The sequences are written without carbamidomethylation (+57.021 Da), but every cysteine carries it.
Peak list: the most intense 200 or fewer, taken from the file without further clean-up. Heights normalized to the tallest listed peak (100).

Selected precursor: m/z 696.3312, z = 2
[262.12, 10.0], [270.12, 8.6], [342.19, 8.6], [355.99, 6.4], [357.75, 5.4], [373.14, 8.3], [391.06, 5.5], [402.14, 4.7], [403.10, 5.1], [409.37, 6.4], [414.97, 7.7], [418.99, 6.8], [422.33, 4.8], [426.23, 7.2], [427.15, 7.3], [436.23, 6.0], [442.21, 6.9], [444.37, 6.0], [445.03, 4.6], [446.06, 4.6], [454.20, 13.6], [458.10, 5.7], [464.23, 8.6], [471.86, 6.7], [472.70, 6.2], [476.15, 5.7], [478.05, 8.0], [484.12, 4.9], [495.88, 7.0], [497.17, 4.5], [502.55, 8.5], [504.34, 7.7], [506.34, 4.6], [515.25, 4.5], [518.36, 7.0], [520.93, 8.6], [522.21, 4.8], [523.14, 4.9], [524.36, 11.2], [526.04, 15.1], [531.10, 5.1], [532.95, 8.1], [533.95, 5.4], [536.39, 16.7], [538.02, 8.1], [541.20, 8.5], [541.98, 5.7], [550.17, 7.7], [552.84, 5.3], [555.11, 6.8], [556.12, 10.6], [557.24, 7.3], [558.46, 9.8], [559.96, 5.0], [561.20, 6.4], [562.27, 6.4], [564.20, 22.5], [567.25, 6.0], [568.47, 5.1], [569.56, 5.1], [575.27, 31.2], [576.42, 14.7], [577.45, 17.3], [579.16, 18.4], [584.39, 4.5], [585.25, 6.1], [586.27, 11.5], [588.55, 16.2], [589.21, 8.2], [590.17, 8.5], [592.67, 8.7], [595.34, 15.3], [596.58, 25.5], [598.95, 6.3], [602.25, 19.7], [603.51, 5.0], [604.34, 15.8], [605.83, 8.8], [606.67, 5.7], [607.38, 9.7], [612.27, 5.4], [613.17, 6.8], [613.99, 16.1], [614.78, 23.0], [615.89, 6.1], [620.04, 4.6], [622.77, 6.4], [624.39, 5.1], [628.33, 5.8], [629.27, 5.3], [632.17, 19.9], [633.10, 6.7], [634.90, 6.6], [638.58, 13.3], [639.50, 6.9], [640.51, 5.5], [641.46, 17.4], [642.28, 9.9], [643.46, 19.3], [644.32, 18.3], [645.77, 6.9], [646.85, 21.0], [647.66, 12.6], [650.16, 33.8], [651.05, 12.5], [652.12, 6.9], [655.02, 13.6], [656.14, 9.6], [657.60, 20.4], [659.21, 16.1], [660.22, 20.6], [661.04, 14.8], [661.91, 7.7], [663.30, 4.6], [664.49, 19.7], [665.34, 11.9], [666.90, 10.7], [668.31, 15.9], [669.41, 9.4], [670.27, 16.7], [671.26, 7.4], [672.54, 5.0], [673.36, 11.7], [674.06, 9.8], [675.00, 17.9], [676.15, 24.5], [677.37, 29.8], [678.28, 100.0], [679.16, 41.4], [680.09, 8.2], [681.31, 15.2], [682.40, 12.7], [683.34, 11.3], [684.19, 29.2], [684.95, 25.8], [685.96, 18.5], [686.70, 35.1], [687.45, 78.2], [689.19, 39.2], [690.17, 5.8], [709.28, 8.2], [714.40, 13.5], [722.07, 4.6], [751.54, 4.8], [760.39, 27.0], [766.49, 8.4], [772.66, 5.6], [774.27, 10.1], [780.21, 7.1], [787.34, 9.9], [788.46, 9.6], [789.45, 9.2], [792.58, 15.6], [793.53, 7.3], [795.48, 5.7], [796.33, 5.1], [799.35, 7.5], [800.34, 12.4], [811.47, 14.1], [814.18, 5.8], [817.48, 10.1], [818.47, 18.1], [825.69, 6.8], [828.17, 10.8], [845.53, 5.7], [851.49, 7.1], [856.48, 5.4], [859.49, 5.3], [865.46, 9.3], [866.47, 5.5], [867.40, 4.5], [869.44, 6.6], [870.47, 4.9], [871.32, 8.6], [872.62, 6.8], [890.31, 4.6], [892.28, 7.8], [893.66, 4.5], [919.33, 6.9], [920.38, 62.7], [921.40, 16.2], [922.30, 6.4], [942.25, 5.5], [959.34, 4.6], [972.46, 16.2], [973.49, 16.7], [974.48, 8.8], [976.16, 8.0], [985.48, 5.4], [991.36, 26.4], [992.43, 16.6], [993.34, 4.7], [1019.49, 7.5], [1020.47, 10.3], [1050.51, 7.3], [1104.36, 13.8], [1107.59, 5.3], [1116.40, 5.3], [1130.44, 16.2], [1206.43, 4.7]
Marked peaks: y_2 = 262.12, y_5 = 575.27, y_6 = 689.19, y_7 = 760.39, y_8 = 920.38, y_9 = 991.36, b_11 = 1130.44, b_3-H2O = 270.12, b_5-H2O = 454.20, b_8-H2O = 799.35, b_8-NH3 = 800.34, y_3-H2O or a_4 = 373.14, precursor-H2O^2 = 687.45, y_5 13C = 576.42, y_6 13C = 690.17, y_8 13C = 921.40, y_9 13C = 992.43
Best match: TSVLACANPSESR [0.99]
Mods: only the fixed ones
Molecular formula: C55H94N18O22S
Theoretical neutral mass: 1390.6511 Da
Mass error: -2.3 ppm
Share of listed intensity explained: 17%
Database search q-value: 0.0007
Observed mass: 1390.648 Da
Order taken from the database: T1-L4, P9-E11, S12-R13

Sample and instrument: Proteins were proteolysed with trypsin. Spectra were acquired by CID fragmentation. Low-resolution MS/MS; allow 0.5 m/z on fragment masses.